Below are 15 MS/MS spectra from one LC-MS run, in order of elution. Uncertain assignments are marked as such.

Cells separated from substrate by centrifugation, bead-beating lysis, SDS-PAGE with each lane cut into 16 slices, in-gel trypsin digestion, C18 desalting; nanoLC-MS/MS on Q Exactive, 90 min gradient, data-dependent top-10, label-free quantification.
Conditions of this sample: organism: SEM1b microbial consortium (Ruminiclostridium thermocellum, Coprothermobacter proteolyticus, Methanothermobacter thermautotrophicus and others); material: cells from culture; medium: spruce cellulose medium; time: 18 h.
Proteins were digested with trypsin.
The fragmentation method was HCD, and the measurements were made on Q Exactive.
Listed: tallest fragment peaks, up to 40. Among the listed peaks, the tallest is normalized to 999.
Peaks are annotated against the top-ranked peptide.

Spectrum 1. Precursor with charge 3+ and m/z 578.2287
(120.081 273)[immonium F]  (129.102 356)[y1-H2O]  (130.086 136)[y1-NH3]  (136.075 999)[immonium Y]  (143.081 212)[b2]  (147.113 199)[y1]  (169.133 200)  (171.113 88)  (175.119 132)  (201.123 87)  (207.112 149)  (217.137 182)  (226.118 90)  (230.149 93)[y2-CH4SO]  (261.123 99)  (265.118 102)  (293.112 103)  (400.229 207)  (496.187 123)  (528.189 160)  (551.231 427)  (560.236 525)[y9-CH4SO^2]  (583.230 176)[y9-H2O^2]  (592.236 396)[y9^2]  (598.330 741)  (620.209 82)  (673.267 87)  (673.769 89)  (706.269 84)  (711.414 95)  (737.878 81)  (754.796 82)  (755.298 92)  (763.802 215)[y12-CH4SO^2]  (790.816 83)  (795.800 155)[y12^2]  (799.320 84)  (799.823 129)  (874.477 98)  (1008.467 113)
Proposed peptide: AAYEDPYFEDSLM[Oxidation]K with a calcium ion in place of two protons (+37.947 Da) (unlocalised)
Chance of being right: 40%
Lower-ranked matches: none in contention
Observed mass: 1731.664 Da

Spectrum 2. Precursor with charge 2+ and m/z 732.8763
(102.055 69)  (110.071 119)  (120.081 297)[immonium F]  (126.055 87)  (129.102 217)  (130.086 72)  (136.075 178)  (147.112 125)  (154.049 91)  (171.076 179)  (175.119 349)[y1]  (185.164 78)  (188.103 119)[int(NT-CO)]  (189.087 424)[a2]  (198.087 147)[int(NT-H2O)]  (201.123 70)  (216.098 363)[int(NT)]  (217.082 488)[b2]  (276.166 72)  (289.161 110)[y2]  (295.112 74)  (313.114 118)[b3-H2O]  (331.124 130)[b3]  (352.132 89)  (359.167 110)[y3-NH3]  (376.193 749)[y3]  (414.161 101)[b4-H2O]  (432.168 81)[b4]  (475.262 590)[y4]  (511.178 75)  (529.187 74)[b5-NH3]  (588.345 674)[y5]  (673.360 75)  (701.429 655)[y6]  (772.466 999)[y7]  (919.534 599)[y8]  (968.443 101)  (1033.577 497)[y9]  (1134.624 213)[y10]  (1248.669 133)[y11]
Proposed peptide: SQ[Deamidated]NTNFALLVSNR
Chance of being right: 95%
Lower-ranked matches: none in contention
Bonds covered: 11 of 12
Organism: Thermoclostridium stercorarium
Observed mass: 1463.738 Da

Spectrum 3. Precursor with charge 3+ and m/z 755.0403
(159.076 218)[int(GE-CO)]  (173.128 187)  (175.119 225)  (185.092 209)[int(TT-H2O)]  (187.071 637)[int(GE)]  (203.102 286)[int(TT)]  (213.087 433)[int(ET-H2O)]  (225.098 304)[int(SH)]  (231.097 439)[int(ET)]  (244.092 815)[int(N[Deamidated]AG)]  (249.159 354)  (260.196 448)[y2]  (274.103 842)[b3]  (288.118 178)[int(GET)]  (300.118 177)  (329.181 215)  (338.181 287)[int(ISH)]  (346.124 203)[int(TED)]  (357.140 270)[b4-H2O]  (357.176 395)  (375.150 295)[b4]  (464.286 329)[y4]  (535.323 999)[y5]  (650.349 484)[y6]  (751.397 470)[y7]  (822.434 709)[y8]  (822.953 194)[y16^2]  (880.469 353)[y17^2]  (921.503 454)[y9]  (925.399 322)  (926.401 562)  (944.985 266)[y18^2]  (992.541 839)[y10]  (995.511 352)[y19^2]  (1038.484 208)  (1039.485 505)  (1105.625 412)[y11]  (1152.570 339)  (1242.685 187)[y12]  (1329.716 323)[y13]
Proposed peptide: SGETEDTTISHLAVATN[Deamidated]AGFIK
Chance of being right: 99%
Lower-ranked matches: none in contention
Bonds covered: 15 of 21
Organism: Coprothermobacter proteolyticus
Observed mass: 2262.099 Da

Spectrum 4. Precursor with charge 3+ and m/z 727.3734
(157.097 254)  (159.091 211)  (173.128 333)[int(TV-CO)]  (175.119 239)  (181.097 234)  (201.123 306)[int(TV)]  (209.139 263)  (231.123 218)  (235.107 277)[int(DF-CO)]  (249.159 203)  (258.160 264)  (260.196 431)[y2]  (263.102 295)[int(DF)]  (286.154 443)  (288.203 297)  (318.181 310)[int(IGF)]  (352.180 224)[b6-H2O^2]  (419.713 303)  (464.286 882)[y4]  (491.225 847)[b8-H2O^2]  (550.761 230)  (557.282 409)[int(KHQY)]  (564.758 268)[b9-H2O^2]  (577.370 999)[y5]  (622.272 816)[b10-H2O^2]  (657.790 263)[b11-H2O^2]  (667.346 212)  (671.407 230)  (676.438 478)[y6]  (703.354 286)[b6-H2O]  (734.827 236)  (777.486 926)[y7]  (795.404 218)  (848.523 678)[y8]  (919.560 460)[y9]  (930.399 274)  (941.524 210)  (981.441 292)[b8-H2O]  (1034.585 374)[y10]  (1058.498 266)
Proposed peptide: EPTKHQYDFDAATVIGFLK
Chance of being right: 90%
Lower-ranked matches: none in contention
Bonds covered: 8 of 18
Observed mass: 2179.098 Da

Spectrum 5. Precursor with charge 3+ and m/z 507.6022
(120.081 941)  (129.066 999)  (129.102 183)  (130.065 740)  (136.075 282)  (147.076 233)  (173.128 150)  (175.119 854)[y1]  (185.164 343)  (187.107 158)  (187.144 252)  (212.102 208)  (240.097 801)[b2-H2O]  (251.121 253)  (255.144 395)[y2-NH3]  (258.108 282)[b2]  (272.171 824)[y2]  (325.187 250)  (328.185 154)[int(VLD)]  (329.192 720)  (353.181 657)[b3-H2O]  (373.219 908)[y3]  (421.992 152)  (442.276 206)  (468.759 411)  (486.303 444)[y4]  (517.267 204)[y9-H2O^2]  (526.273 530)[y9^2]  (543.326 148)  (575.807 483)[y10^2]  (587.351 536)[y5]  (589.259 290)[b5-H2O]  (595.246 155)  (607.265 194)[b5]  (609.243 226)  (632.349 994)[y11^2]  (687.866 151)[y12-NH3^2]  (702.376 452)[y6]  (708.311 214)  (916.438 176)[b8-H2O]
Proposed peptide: EQLVDVLDTLTPR with a sodium ion in place of a proton (+21.982 Da); the site is not settled
Chance of being right: 90%
Lower-ranked matches: none in contention
Observed mass: 1519.785 Da

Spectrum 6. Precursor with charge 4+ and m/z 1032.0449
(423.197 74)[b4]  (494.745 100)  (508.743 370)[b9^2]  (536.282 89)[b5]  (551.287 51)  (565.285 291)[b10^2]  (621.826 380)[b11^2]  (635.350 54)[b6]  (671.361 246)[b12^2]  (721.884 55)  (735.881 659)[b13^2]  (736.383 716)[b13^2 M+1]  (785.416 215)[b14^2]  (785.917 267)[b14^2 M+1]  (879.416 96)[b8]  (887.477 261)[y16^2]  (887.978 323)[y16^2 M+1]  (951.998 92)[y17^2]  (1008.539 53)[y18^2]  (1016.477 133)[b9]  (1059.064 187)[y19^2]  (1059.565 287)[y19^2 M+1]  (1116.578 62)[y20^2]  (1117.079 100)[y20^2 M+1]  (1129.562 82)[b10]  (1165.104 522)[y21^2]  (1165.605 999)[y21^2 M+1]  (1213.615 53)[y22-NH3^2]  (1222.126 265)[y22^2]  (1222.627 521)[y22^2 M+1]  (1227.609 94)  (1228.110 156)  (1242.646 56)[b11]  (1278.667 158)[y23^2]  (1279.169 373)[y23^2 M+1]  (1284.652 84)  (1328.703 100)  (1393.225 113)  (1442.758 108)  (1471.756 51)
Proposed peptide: N[Deamidated]GLHLVEDHILVEVINPDTLEPVAEGERGELVFTTLR
Chance of being right: 75%
Lower-ranked matches: none in contention
Observed mass: 4124.150 Da

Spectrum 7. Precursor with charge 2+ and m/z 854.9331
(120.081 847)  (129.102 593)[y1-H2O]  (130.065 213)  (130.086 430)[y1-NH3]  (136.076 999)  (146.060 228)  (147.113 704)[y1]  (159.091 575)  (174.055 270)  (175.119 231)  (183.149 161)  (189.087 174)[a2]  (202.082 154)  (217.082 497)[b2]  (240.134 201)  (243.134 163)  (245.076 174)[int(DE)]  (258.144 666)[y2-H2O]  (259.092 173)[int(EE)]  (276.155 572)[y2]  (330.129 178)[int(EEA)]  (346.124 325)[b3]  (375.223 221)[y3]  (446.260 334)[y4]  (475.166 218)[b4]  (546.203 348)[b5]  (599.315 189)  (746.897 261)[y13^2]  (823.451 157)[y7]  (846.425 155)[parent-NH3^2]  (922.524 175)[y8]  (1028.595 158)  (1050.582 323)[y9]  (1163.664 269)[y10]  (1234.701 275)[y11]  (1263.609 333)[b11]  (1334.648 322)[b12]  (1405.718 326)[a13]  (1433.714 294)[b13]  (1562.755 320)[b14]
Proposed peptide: TDEEAIQVILEAVEK plus a sodium ion in place of a proton (+21.982 Da), site not determined
Chance of being right: 90%
Lower-ranked matches: none in contention
Organism: Acetivibrio thermocellus
Observed mass: 1707.852 Da

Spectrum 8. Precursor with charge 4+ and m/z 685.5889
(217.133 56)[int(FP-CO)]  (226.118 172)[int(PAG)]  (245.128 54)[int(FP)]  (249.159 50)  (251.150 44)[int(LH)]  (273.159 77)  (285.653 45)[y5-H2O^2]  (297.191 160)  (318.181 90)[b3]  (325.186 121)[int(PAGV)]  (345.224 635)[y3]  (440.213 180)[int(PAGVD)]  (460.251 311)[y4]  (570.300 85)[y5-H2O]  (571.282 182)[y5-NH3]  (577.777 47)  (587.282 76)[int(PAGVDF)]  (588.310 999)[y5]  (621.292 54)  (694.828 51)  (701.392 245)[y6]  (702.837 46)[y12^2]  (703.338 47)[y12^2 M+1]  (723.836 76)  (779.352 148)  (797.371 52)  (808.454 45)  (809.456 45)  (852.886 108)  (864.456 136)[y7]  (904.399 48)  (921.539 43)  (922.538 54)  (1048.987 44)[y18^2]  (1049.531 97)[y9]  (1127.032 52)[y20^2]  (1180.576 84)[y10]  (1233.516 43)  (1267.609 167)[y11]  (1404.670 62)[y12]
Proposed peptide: GIFPAGVDFTTDLHSMGQYIQDGLR picked at isotope +1
Chance of being right: 99%
Lower-ranked matches: none in contention
Bonds covered: 12 of 24
Observed mass: 2738.326 Da (M+1 peak)

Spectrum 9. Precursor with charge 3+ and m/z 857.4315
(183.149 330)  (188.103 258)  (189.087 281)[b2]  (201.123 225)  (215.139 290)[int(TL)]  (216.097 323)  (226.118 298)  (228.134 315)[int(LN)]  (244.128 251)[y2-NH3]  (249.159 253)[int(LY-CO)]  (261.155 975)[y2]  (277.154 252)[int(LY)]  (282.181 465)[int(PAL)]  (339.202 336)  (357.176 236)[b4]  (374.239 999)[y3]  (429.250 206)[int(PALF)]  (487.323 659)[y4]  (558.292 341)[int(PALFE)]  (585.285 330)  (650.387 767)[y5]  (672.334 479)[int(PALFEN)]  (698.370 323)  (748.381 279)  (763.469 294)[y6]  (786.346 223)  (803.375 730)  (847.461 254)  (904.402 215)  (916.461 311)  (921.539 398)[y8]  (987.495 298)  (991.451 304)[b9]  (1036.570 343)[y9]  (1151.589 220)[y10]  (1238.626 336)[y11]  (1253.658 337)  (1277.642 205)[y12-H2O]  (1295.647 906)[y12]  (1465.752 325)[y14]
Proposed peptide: STPALFENMIAVGSDDGTLYILNK picked at isotope +1
Chance of being right: 65%
Lower-ranked matches: STPAIFENMIAVGSN[Deamidated]DGTLYILNK picked at isotope +1 - 25%
Observed mass: 2569.273 Da (M+1 peak)

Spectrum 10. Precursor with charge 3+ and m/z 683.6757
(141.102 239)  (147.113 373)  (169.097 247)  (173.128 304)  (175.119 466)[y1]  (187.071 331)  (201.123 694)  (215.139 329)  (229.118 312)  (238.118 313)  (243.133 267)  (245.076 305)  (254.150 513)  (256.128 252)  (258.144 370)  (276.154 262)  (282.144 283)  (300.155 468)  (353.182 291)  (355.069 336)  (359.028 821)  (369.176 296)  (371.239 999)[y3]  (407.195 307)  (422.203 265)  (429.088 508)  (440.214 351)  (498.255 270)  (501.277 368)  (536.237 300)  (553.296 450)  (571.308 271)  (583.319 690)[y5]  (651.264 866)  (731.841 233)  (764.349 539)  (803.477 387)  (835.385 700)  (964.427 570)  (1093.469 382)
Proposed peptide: IWELIDAM[Oxidation]DSYIPDPVR
Chance of being right: 30%
Lower-ranked matches: none in contention
Observed mass: 2048.005 Da

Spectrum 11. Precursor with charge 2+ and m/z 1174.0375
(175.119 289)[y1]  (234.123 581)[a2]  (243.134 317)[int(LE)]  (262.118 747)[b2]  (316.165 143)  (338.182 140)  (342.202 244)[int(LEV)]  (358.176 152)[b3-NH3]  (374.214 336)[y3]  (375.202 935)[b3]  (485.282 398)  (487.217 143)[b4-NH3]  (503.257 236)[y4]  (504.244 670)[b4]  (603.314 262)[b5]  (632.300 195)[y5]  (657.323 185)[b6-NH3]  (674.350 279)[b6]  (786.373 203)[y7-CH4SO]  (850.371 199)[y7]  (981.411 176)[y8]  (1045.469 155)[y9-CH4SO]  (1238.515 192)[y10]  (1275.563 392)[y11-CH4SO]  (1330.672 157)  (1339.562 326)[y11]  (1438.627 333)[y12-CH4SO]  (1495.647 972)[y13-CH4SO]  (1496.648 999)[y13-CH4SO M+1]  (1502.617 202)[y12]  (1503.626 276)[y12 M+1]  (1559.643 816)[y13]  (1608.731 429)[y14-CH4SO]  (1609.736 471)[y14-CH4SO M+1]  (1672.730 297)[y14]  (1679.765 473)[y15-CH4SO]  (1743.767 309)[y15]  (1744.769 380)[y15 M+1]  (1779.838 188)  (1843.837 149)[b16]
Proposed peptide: NFLEVALGYTEQMAM[Oxidation]EEAQR picked at isotope +1
Chance of being right: 95%
Lower-ranked matches: none in contention
Bonds covered: 15 of 19
Organism: Acetivibrio thermocellus
Observed mass: 2346.060 Da (M+1 peak)

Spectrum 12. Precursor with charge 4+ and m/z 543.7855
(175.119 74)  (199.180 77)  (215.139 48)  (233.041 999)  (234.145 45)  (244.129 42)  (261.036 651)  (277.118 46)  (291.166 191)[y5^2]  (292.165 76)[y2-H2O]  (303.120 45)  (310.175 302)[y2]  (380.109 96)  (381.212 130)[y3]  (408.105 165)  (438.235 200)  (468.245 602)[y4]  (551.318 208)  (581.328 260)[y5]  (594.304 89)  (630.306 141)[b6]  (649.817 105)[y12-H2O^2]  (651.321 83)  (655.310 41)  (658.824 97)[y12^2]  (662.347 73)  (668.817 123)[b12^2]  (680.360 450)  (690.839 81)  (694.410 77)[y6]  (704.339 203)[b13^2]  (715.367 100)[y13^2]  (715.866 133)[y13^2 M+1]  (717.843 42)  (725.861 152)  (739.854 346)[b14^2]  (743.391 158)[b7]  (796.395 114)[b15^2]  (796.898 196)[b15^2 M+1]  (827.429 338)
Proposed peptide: GIDKDTLIEAIEAALISAYK, carrying a potassium ion in place of a proton (+37.956 Da) at an undetermined site
Chance of being right: 90%
Lower-ranked matches: none in contention
Organism: Acetivibrio thermocellus
Observed mass: 2171.113 Da

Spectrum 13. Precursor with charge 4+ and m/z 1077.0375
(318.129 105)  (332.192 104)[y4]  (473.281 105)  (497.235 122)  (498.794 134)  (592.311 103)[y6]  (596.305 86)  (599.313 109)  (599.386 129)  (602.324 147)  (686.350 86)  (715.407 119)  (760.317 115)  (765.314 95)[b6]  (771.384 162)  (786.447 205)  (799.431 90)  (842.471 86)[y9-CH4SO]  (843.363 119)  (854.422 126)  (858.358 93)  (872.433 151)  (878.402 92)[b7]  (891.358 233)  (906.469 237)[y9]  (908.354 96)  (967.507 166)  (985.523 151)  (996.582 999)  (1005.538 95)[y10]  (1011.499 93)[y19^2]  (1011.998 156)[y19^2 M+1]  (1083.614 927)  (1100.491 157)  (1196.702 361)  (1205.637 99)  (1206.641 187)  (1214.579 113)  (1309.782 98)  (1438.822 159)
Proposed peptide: SDFTQWIIENTEPGSTFLTLPTIQYNDNAVSNILM[Oxidation]AGGK picked at isotope +3
Chance of being right: 45%
Lower-ranked matches: SDFTQWIIENTEPGSTFLTLPTIQYNDN[Deamidated]AVSNILM[Oxidation]AGGK picked at isotope +2 - 5%
The extra dalton could be deamidation or an isotope peak.
Observed mass: 4304.121 Da (M+3 peak)

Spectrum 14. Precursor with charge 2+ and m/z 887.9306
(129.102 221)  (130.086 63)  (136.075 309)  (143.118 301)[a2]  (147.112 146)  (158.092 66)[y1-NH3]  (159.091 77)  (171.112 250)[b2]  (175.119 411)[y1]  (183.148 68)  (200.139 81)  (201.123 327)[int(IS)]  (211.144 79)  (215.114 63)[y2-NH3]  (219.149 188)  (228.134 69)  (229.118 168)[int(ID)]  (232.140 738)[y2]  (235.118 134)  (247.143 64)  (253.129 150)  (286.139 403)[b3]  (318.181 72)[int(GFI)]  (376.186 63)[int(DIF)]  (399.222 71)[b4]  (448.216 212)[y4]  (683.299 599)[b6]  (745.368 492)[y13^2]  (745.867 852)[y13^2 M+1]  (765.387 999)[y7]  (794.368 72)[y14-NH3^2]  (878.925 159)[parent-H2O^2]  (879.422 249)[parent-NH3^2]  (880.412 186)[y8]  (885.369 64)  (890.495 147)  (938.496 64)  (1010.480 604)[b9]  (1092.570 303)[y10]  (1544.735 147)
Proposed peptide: GIDIFDLVDGFISEGR + a sodium ion in place of a proton (+21.982 Da) (site open)
Chance of being right: 90%
Lower-ranked matches: none in contention
Organism: Acetivibrio thermocellus
Observed mass: 1773.847 Da

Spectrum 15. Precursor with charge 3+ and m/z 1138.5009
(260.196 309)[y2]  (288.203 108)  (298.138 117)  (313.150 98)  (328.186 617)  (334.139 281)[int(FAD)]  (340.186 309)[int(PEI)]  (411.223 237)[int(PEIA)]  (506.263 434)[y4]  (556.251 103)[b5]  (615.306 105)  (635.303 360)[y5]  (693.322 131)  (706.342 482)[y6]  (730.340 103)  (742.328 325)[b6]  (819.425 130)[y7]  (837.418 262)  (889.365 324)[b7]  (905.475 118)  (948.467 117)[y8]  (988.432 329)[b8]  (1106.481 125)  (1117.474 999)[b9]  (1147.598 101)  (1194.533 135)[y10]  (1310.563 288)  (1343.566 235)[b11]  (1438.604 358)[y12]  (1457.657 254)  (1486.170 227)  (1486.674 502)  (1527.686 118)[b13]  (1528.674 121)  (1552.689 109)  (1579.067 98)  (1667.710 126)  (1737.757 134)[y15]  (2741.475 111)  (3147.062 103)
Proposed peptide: HAAEFWM[Oxidation]VEPEIAFADLEDDMELAEDMLK picked at isotope +2
Chance of being right: 90%
Lower-ranked matches: none in contention
Bonds covered: 16 of 28
Organism: Acetivibrio thermocellus
Observed mass: 3412.481 Da (M+2 peak)